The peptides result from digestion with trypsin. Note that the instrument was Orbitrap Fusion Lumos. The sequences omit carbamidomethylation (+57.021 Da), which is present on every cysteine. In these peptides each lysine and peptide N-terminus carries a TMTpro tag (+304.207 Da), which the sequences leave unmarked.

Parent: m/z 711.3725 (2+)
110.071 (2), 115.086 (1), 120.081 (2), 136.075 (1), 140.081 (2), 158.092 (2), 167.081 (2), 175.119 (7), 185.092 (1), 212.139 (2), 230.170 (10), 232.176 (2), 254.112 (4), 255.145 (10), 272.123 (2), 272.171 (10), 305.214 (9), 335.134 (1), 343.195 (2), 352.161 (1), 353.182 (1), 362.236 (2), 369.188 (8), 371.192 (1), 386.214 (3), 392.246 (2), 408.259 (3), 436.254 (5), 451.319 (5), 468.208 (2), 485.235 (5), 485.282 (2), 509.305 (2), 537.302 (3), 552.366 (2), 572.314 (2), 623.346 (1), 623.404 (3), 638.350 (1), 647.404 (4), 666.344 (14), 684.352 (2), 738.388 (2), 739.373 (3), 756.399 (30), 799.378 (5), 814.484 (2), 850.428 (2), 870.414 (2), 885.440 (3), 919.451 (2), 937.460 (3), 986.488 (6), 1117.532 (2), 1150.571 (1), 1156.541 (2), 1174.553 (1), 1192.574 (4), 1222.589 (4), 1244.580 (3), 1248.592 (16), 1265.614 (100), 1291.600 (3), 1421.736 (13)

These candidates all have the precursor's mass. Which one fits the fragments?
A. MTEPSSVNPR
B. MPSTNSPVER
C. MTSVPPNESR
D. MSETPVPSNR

Candidate A. Looking at matched b and y ions, we get 14 for A, 3 for B, 5 for C and 5 for D.

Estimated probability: 99%
Assigned peaks: y1-17 (158.092); y1 (175.119); PSS-18 internal (254.112); y2-17 (255.145); PSS internal (272.123); y2 (272.171); whole tag (305.214); y3-17 (369.188); PSSV internal (371.192); y3 (386.214); a1 (408.259); b1 (436.254); y9-17^2+ (485.235); y4 (485.282); a2 (509.305); b2 (537.302); y5 (572.314); a3 (638.350); b3 (666.344); y7-18 (738.388); y7-17 (739.373); y7 (756.399); b5 (850.428); y8 (885.440); b6-18 (919.451); b6 (937.460); y9 (986.488); b8 (1150.571); parent (1421.736)